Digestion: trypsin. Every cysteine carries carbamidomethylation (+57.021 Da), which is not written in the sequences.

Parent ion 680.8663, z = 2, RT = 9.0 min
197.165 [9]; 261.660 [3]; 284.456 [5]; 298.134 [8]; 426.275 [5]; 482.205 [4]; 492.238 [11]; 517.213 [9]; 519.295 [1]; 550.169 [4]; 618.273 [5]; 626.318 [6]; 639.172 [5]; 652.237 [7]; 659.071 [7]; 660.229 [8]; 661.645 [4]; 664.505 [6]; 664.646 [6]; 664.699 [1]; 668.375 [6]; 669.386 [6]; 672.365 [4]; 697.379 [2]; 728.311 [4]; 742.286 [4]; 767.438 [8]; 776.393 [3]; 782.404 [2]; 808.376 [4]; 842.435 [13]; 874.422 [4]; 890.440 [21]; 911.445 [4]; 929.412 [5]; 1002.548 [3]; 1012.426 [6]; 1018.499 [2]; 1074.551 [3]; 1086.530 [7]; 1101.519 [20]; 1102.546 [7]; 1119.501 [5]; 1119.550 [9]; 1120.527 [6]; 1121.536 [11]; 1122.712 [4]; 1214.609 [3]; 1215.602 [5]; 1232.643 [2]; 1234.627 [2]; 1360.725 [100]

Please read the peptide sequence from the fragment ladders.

Precursor neutral mass is 1359.718 Da (m/z 680.8663, charge state 2+).

y series read C-terminus first; origin at water plus a proton (19.018):
y? 519.295: +500.277 = an open gap
y? 776.393: +257.098 = maybe A + W, or C(+57.02) + P, or E + Q; order not shown
y? 890.440: +114.047 = N
y? 1018.499: +128.059 = Q
y? 1119.550: +101.051 = T
y? 1232.643: +113.093 = L/I
Delta (MH+ - last y): 128.08 = K

b-ion series, N-terminus onward, starting at 1.007 (a proton):
b? 842.435: +841.428 = an open gap
b? 1101.519: +259.084 = maybe C(+57.02) + V, or M + Q; order not shown
b? 1214.609: +113.090 = L/I
MH+ minus water minus the last b ion: 128.11 = K

Sequence with mass gaps: KLTQN{257.098}{259.084}LK. I and L are not distinguished.

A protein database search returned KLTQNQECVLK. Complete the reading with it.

QE accounts for the 257.098 gap (calc. 257.101).
C(cam)V accounts for the 259.084 gap (calc. 259.099).
The peptide's calculated mass is 1359.718 Da.

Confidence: 0.99
Peak labels: y4 = 519.30; y6 +QE = 776.39; y7 +N = 890.44; y8 +Q = 1018.50; y9 +T = 1119.55; y10 +L = 1232.64; b7 = 842.44; b9 +CV = 1101.52; b10 +L = 1214.61; y10-NH3 = 1215.60; prec-NH3²⁺ = 672.37; prec = 1360.73